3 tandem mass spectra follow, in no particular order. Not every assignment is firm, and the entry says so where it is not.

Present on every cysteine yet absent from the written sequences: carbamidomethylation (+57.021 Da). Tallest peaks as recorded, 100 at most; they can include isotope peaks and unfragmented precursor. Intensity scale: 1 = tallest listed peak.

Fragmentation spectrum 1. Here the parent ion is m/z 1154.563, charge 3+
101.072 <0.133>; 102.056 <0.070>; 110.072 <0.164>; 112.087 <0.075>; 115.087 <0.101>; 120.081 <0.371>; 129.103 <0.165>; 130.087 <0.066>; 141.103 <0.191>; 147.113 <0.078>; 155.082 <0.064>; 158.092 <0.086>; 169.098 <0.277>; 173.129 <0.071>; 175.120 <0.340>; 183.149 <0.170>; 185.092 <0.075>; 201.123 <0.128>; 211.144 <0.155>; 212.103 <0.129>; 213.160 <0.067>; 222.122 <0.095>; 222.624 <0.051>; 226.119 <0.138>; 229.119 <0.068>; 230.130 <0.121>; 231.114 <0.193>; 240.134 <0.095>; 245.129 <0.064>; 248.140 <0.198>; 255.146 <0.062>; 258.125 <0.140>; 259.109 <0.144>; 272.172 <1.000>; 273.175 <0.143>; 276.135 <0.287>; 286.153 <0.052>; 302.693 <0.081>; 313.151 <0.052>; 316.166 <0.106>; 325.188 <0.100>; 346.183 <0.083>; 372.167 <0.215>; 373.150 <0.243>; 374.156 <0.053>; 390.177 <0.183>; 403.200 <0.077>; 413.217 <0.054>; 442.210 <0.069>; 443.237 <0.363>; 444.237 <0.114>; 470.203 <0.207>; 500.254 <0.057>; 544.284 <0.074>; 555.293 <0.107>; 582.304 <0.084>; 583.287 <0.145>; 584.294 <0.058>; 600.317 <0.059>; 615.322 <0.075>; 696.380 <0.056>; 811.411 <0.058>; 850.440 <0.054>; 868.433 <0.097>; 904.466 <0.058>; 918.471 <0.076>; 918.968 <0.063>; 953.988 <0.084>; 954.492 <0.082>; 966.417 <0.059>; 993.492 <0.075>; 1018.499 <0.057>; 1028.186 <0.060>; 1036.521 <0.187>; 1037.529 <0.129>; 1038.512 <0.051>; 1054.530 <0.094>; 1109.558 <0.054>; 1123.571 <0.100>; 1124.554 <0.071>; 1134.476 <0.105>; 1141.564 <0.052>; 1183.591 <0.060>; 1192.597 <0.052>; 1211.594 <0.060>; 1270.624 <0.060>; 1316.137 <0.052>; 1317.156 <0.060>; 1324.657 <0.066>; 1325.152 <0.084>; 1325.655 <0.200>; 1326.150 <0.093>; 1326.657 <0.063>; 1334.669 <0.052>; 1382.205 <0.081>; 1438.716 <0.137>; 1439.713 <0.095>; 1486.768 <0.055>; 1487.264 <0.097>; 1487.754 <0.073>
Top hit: QFNPLIHEFRPGATPFAPAFSPAGPSQASS[Phospho]PR with an M+2 precursor (confidence 75%) / QFNPLIHEFRPGATPFAPAFSPAGPS[Phospho]QASSPR with an M+2 precursor (confidence 10%)
What each peak is, taking the likeliest candidate: a_1 = 101.072, imm(E) = 102.056, imm(H) = 110.072, imm(R-NH3) = 112.087, imm(F) = 120.081, int AP-CO = 141.103, int PG = 155.082, y_1-NH3 = 158.092, int AP = 169.098, y_1 = 175.120, int PL-CO = 183.149, int SP = 185.092, int PL = 211.144, int NP = 212.103, int PGA = 226.119, int APA = 240.134, int PF = 245.129, a_2 = 248.140, y_2-NH3 = 255.146, b_2-H2O = 258.125, b_2-NH3 = 259.109, y_2 = 272.172, y_2 M+1 = 273.175, b_2 = 276.135, int PSQ = 313.151, int PFA = 316.166, int NPL = 325.188, b_3-H2O = 372.167, b_3-NH3 = 373.150, b_3-NH3 M+1 = 374.156, b_3 = 390.177, int PAFS = 403.200, int PFAP = 413.217, b_4-NH3 = 470.203, int PAFSP = 500.254, b_5-H2O = 582.304, b_5-NH3 = 583.287, b_5-NH3 M+1 = 584.294, b_5 = 600.317, b_6-NH3 = 696.380, y_8-H3PO4 = 811.411, b_7 = 850.440, y_9-H3PO4 = 868.433, b_16-NH3²⁺ = 918.471, b_16-NH3²⁺ M+1 = 918.968, b_17-NH3²⁺ = 953.988, b_17-NH3²⁺ M+1 = 954.492, y_9 = 966.417, y_11-H3PO4 = 1036.521, y_11-H3PO4 M+1 = 1037.529, b_9-NH3 = 1109.558, y_12-H3PO4 = 1123.571, y_11 = 1134.476, y_13-H3PO4 = 1270.624, b_25-NH3²⁺ = 1316.137, b_25²⁺ = 1324.657, b_25²⁺ M+1 = 1325.152, b_25²⁺ M+2 = 1325.655, b_25²⁺ M+3 = 1326.150, y_15-H3PO4 = 1438.716, y_15-H3PO4 M+1 = 1439.713, y_29-H3PO4²⁺ = 1486.768, y_29-H3PO4²⁺ M+1 = 1487.264, y_29-H3PO4²⁺ M+2 = 1487.754

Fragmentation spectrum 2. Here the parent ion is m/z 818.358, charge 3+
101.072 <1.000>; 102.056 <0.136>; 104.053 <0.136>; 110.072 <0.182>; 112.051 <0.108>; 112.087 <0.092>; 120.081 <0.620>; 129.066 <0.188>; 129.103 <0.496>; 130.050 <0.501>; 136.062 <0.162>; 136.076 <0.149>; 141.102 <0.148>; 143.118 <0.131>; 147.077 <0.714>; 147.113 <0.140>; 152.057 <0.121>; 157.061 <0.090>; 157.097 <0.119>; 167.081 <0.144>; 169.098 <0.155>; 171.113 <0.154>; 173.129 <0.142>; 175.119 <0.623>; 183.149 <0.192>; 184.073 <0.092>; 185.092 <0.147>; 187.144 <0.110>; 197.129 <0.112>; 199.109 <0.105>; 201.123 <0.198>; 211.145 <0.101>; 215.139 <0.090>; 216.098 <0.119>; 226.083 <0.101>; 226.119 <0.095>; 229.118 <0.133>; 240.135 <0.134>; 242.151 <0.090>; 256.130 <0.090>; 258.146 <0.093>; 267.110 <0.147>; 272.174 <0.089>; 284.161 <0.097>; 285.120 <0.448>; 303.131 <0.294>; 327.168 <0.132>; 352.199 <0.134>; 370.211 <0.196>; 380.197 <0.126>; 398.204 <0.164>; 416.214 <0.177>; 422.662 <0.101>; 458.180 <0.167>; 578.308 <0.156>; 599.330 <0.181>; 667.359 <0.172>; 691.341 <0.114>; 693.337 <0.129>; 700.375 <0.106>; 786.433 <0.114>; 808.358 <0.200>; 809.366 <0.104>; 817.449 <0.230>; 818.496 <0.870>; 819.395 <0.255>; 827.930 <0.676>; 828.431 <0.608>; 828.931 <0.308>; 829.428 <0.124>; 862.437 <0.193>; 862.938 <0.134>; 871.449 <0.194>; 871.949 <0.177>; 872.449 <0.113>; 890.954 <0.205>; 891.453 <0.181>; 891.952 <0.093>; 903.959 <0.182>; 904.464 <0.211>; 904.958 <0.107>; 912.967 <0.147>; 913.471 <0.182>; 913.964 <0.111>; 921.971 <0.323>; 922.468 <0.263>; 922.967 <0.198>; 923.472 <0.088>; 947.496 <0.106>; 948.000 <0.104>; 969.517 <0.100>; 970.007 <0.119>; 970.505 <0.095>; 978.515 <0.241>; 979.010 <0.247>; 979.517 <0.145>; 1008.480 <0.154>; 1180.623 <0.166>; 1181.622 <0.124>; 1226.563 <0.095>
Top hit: IDTPHLAT[Phospho]PTGEMSLDDFQQR with an M+1 precursor (confidence 70%) / IDT[Phospho]PHLATPTGEMSLDDFQQR with an M+1 precursor (confidence 5%)
What each peak is, taking the likeliest candidate: imm(Q) = 101.072, imm(E) = 102.056, imm(M) = 104.053, imm(H) = 110.072, imm(R-NH3) = 112.087, imm(F) = 120.081, y_1 = 175.119, a_2 = 201.123, b_2 = 229.118, b_8-H3PO4²⁺ = 416.214, y_4 = 578.308, y_5 = 693.337, y_6 = 808.358, y_6 M+1 = 809.366, y_8 = 1008.480

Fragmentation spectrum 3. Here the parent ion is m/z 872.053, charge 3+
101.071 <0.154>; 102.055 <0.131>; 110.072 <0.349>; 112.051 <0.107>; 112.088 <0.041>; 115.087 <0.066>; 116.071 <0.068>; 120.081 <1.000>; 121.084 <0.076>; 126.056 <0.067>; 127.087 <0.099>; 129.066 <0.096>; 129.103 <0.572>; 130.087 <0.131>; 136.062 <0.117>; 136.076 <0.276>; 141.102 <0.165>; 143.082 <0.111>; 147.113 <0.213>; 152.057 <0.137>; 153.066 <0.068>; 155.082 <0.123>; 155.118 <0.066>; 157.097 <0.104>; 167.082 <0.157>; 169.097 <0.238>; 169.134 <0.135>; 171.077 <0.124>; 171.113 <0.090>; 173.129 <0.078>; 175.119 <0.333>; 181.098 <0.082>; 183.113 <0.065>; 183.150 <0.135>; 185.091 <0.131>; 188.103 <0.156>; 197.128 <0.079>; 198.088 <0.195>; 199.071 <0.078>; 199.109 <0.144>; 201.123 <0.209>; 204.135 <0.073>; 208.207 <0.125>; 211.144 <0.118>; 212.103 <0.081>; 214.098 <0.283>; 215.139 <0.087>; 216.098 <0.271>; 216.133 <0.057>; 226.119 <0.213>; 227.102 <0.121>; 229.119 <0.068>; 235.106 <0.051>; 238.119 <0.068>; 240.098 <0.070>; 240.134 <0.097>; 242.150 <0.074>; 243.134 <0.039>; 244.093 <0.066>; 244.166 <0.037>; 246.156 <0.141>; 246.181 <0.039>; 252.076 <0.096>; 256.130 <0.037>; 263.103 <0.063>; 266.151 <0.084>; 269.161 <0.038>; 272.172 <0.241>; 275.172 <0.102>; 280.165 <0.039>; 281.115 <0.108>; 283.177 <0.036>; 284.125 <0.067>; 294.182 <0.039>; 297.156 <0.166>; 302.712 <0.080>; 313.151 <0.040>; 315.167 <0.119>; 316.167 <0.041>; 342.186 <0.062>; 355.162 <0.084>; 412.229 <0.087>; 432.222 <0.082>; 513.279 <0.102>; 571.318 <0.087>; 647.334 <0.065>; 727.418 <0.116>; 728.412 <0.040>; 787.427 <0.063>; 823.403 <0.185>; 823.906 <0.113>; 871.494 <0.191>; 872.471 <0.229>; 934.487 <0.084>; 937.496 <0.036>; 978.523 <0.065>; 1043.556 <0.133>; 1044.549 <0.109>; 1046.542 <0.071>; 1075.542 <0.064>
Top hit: NTVFDLEGS[Phospho]DDEQEQVTLTHAGK with an M+1 precursor (confidence 90%)
What each peak is: imm(Q) = 101.071, imm(E) = 102.055, imm(H) = 110.072, imm(F) = 120.081, imm(F) M+1 = 121.084, y_1-H2O = 129.103, y_1-NH3 = 130.087, y_1 = 147.113, a_2 = 188.103, b_2-H2O = 198.088, b_2-NH3 = 199.071, y_2 = 204.135, b_2 = 216.098, y_3 = 275.172, b_3-H2O = 297.156, b_3 = 315.167, b_3 M+1 = 316.167, y_4 = 412.229, y_5 = 513.279, y_7 = 727.418

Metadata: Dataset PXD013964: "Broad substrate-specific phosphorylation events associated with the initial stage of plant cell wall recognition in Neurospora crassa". Species of origin: Neurospora crassa. The study asks how Neurospora crassa changes protein phosphorylation in the first minutes after sensing plant cell wall-related sugars. Sucrose-grown wild-type mycelium was starved briefly, then shifted for 2 min to D-galacturonic acid plus L-rhamnose, D-glucose, D-xylose, cellobiose or glucomannodextrins, or kept for 1 h without carbon, with 4 biological replicates. Global proteome and IMAC-enriched phosphoproteome were measured label-free. Proteolysis was carried out with trypsin. The data come from Q Exactive.